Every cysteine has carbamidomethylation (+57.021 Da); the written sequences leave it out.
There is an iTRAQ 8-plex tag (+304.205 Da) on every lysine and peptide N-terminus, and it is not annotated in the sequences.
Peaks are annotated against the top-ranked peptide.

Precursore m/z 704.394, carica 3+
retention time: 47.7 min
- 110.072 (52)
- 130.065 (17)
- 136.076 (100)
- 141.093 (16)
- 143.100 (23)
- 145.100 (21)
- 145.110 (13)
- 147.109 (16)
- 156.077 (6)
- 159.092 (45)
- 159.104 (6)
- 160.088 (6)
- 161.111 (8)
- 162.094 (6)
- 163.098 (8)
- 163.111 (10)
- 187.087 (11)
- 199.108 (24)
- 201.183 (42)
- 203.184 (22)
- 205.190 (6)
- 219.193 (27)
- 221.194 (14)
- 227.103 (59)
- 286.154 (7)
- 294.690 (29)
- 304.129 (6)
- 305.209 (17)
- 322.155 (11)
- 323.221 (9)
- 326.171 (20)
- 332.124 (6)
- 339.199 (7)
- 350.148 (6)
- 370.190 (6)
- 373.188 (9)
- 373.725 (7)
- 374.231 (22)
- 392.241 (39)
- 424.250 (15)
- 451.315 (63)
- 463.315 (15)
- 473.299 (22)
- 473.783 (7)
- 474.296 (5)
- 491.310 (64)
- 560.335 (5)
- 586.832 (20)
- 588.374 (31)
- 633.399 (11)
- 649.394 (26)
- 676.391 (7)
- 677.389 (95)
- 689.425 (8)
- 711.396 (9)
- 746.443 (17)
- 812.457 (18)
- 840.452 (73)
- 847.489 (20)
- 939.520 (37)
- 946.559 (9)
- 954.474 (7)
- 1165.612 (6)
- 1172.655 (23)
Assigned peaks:
451.315,y1 +K
588.374,y2 +H
294.690,y2²⁺
689.425,y3 +T
746.443,y4 +G
373.725,y4²⁺
847.489,y5 +T
424.250,y5²⁺
946.559,y6 +V
473.783,y6²⁺
1172.655,y8 +PE
586.832,y8²⁺
392.241,b1 +S
491.310,b2 +V
677.389,b3 +W
840.452,b4 +Y
939.520,b5 +V
1165.612,b7 +PE
473.299,b2-H2O
463.315,a2
649.394,a3
812.457,a4
199.108,internal-PE-CO
227.103,internal-PE
286.154,internal-VW
322.155,internal-WY-CO
326.171,internal-VPE
350.148,internal-WY
110.072,imm. H
136.076,imm. Y
159.092,imm. W
305.209,whole tag
Suggested sequence: SVWYVPEVTGTHK
ID confidence: confident, 99%
Theoretical neutral mass: 2110.1672 Da; Matched intensity: 72%; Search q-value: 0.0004; Protein's organism: Homo sapiens; Peptide ends: one end was not made by the enzyme; Stretches of unproven order: P6-E7

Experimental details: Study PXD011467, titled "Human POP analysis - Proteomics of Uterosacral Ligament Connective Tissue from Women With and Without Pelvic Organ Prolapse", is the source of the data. Sample source (organism): Homo sapiens. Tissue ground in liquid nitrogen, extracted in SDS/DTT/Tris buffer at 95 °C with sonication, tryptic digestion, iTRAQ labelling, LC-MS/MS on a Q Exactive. Experimental condition: material: uterosacral ligament connective tissue. Enzyme: trypsin. Data acquired on Q Exactive.